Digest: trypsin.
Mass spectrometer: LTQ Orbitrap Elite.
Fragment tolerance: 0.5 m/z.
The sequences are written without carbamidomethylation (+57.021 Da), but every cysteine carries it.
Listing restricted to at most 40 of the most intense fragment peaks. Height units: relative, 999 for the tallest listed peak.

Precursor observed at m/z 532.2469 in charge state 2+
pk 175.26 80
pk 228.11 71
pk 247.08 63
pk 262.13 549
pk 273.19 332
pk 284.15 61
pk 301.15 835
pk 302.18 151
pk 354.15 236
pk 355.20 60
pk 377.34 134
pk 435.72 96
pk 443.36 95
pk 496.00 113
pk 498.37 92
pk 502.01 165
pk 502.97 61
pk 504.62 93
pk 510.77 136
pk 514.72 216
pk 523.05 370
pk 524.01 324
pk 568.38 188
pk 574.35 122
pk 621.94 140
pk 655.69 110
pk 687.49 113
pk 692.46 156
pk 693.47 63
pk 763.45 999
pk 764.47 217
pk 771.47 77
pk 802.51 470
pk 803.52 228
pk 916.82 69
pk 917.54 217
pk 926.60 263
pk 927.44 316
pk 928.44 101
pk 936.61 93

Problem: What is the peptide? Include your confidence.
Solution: HYAAMIDDK
Probability correct: 99%
Alternative assignments: none

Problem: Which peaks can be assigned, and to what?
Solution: y2 at 262.13 | y3 at 377.34 | y6 at 692.46 | y7 at 763.45 | y8 at 926.60 | b2 at 301.15 | b4 at 443.36 | b5 at 574.35 | b6 at 687.49 | b7 at 802.51 | b8 at 917.54 | b2-NH3 at 284.15 | b3-H2O at 354.15 | a2 at 273.19 | parent-H2O^2 at 523.05 | b3-H2O isotope at 355.20 | y6 isotope at 693.47 | y7 isotope at 764.47 | b7 isotope at 803.52

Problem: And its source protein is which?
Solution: Pentacotripeptide-repeat region of PRORP domain-containing protein (Tb03.26J7.930, Q580I7), residues 160 to 168.

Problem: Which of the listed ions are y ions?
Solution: y2, y3, y6, y7 and y8.